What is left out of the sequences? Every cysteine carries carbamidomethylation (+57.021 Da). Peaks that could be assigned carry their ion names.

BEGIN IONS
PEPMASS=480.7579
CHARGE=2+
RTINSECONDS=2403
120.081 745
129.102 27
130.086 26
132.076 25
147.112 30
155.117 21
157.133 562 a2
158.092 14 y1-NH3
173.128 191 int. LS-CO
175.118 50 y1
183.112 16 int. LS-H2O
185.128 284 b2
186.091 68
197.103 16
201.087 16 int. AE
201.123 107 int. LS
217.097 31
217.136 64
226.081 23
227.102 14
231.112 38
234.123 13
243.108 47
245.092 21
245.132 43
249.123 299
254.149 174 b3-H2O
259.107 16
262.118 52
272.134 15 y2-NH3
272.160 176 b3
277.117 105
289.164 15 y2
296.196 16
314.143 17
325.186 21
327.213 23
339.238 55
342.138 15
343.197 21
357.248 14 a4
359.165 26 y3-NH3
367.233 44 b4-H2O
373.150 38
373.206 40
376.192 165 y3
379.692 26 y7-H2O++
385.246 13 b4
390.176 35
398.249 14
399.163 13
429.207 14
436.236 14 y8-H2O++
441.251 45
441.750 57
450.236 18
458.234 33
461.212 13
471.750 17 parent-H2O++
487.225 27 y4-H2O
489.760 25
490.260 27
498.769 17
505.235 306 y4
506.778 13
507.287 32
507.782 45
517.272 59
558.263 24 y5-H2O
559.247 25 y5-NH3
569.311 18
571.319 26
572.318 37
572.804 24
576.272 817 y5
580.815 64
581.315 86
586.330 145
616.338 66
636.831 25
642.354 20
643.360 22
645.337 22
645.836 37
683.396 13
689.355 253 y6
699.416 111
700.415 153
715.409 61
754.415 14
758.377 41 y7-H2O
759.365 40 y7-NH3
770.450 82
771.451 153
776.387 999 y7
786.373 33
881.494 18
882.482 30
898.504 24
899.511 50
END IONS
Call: ALSLAESNR
Estimated probability: 0.99
Chemical formula: C39H69N13O15
Calculated mass: 959.5036 Da
Observed mass: 959.501 Da
Probable co-eluting peptide: FEFNQALGRPEK (3+), giving 147.112 (y1) | 277.117 (b2) | 373.206 (y3) | 586.330 (y5) | 699.416 (y6) | 770.450 (y7) | 898.504 (y8)

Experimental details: Organism(s): Homo sapiens. Fragmentation by HCD.